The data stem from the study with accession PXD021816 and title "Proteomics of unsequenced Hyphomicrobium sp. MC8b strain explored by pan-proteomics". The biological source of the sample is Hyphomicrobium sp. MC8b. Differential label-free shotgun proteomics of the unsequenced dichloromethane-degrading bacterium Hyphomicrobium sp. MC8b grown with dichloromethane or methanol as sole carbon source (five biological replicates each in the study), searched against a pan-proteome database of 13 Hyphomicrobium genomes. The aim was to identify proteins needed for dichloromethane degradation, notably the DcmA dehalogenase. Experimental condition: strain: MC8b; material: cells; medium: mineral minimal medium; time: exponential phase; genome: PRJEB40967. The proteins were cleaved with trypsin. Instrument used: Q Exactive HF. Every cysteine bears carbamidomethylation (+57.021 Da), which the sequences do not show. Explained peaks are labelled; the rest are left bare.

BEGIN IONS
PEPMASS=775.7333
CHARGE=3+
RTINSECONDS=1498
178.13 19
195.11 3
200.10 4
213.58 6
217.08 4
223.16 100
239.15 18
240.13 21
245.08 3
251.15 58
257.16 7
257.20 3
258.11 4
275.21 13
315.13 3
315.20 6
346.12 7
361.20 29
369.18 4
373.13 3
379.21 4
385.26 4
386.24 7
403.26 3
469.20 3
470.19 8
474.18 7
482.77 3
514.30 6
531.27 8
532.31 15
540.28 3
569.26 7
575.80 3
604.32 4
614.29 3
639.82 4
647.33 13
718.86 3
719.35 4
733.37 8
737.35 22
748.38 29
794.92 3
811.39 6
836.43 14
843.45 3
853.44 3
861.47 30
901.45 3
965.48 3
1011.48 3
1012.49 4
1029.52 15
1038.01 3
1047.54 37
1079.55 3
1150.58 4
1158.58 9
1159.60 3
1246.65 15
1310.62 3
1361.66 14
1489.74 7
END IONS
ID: unknown
Measured neutral mass: 2324.178 Da